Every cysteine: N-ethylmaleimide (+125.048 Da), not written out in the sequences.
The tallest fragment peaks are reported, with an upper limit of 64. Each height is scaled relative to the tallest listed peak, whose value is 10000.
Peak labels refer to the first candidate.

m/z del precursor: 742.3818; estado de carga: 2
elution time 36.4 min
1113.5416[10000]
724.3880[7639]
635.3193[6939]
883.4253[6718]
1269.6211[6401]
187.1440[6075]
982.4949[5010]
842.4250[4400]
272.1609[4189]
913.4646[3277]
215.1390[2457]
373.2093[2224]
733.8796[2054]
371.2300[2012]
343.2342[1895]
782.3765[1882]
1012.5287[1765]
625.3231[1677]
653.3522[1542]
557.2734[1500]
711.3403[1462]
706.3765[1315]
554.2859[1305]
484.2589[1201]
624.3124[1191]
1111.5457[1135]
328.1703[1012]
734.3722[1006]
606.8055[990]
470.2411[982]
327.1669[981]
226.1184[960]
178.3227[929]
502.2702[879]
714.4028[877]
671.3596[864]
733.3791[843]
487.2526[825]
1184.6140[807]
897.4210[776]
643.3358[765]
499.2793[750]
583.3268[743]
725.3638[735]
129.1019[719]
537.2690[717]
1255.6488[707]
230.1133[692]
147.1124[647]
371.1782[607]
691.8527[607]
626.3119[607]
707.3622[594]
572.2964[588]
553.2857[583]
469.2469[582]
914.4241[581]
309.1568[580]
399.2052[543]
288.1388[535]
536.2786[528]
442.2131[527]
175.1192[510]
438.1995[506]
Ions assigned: 147.1124 y_1 +K; 373.2093 y_3 +PE; 487.2526 y_4 +N; 624.3124 y_5 +H; 711.3403 y_6 +S; 782.3765 y_7 +A; 883.4253 y_8 +T; 442.2131 y_8(2+); 982.4949 y_9 +V; 1113.5416 y_10 +M; 557.2734 y_10(2+); 606.8055 y_11(2+) +V; 1269.6211 y_12 +G; 635.3193 y_12(2+); 691.8527 y_13(2+) +I; 215.1390 b_2 +TI; 272.1609 b_3 +G; 371.2300 b_4 +V; 502.2702 b_5 +M; 1111.5457 b_11; 129.1019 y_1-18; 469.2469 y_4-18; 626.3119 y_12-18(2+); 484.2589 b_5-18; 583.3268 b_6-18; 187.1440 a_2; 343.2342 a_4; 733.3791 precursor-18(2+); 733.8796 precursor-17(2+); 288.1388 internal GVM
Top candidate: TIGVMVTASHNPEK
Reliability: 99%
Modifications: none
Theoretical neutral mass: 1482.7501 Da
Explained intensity: 63%
Bonds covered: 12 of 13
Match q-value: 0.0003
Measured neutral mass: 1482.749 Da
Order taken from the database: P12-E13

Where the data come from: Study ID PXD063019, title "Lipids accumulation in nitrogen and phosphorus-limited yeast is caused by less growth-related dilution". Organisms in this study: Yarrowia lipolytica and Rhodotorula toruloides. The sample: strain: IFO0880; material: cells; method: label-free data-dependent acquisition, Orbitrap Fusion Lumos. For digestion, trypsin was used. For these spectra the fragmentation method was HCD.